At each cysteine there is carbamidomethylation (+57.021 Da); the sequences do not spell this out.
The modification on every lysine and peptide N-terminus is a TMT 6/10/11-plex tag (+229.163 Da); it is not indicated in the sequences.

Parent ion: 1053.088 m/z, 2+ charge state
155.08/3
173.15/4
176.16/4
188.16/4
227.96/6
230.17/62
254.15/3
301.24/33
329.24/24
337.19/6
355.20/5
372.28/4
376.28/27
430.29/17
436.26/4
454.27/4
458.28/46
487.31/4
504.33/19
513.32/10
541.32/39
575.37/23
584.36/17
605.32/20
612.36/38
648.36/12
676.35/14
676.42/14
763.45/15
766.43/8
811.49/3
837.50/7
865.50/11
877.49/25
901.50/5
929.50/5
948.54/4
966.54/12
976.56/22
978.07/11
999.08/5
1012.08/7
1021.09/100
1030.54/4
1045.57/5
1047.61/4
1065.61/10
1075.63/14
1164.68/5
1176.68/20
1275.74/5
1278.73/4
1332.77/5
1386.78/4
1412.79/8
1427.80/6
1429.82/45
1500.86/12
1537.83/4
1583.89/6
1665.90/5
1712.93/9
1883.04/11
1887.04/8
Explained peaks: 376.28 -> y1, 504.33 -> y2, 575.37 -> y3, 676.42 -> y4, 763.45 -> y5, 877.49 -> y6, 976.56 -> y7, 1075.63 -> y8, 1176.68 -> y9, 1275.74 -> y10, 1332.77 -> y11, 1429.82 -> y12, 1500.86 -> y13, 329.24 -> b1, 458.28 -> b2, 605.32 -> b3, 676.35 -> b4, 929.50 -> b7, 1030.54 -> b8, 487.31 -> y2-NH3, 1412.79 -> y12-NH3, 1583.89 -> y14-CH4SO, 541.32 -> b3-CH4SO, 612.36 -> b4-CH4SO, 766.43 -> b6-CH4SO, 865.50 -> b7-CH4SO, 966.54 -> b8-CH4SO, 1065.61 -> b9-CH4SO, 1164.68 -> b10-CH4SO, 1278.73 -> b11-CH4SO, 1537.83 -> b14-CH4SO, 1665.90 -> b15-CH4SO, 301.24 -> a1, 430.29 -> a2, 648.36 -> a4, 901.50 -> a7, 1021.09 -> parent-CH4SO^2, 155.08 -> int. PG, 254.15 -> int. PGV, 355.20 -> int. PGVT, 454.27 -> int. PGVTV, 230.17 -> tag ion
Candidate: VEM[+15.9949]APGVTVVNSTAQK
Conf.: confident, 99%
Mods: oxidation on M3 | Share of listed intensity explained: 84% | Cleavages seen: 15 of 15 | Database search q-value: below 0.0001 | Source protein: Large ribosomal subunit protein uL6 (RpL9, P50882) | Position in protein: 124-139 | Species: Drosophila melanogaster | Precursor neutral mass: 2104.161 Da

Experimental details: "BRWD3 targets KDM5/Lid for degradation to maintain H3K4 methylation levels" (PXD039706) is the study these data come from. Species of origin: Drosophila melanogaster. Sample details: material: embryos; time: 18-24 h after egg laying; extract: anti-HA immunoprecipitation; mixed conditions: BRWD3-HA IP and Oregon-R control IP, 3 replicates each. Proteolysis was carried out with trypsin. MS instrument: Orbitrap Fusion | fragmentation: HCD.